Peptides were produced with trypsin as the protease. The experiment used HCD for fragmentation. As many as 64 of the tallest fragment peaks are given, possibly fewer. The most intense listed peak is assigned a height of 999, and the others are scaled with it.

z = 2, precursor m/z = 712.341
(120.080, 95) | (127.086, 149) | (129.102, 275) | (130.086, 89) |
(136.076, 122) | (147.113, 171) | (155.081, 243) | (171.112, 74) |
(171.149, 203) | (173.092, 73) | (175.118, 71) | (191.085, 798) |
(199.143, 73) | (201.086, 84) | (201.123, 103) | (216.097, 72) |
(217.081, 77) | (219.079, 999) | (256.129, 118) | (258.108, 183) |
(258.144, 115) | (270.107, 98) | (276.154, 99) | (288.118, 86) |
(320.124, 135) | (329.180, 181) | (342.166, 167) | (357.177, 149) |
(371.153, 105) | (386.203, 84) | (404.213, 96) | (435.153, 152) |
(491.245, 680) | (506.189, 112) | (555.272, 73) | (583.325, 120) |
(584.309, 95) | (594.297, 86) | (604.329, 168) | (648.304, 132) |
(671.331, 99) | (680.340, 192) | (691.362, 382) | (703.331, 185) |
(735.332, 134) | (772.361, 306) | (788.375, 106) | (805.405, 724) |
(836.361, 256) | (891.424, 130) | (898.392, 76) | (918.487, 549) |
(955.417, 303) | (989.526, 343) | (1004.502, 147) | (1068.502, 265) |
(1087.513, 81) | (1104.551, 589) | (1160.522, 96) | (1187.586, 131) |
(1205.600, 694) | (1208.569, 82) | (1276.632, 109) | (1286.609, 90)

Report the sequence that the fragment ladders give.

The precursor sits at m/z 712.341 with charge 2+, so the neutral mass is 1422.667 Da.

The y series is read from the C-terminus and starts from water plus a proton (19.018):
y1 147.113: +128.095 = K
y2 276.154: +129.041 = E
y3 404.213: +128.059 = Q
y4 491.245: +87.032 = S
y5 604.329: +113.084 = L/I
y6 691.362: +87.033 = S
y7 805.405: +114.043 = N
y8 918.487: +113.082 = L/I
y9 989.526: +71.039 = A
y10 1104.551: +115.025 = D
y11 1205.600: +101.049 = T
y12 1276.632: +71.032 = A
Mass difference, last y ion to MH+: 147.04 = M(+15.99)

Beginning at a proton (1.007), read the b ions from the N-terminus:
b2 219.079: +218.072 = a gap (could be A + M(+15.99), or M + S, in either order)
b3 320.124: +101.045 = T
b4 435.153: +115.029 = D
b5 506.189: +71.036 = A

The peptide comes out as M(ox)ATDALNSISQEK, calculated mass 1422.666 Da. These steps cannot tell L from I.

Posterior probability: 99%
Annotated peaks: 147.113 is y1 +K, 276.154 is y2 +E, 404.213 is y3 +Q, 491.245 is y4 +S, 604.329 is y5 +I, 691.362 is y6 +S, 805.405 is y7 +N, 918.487 is y8 +L, 989.526 is y9 +A, 1104.551 is y10 +D, 1205.600 is y11 +T, 1276.632 is y12 +A, 219.079 is b2 +M(ox)A, 320.124 is b3 +T, 435.153 is b4 +D, 506.189 is b5 +A, 129.102 is y1-H2O, 130.086 is y1-NH3, 258.144 is y2-H2O, 386.203 is y3-H2O, 788.375 is y7-NH3, 1187.586 is y11-H2O, 594.297 is y11-H2O 2+, 155.081 is b2-CH4SO, 256.129 is b3-CH4SO, 371.153 is b4-CH4SO, 555.272 is b6-CH4SO, 191.085 is a2, 680.340 is precursor-CH4SO 2+, 703.331 is precursor-H2O 2+, 173.092 is internal AT, 201.123 is internal SI, 216.097 is internal SQ, 217.081 is internal TD, 258.108 is internal QE, 270.107 is internal ATD-H2O, 288.118 is internal ATD, 329.180 is internal ISQ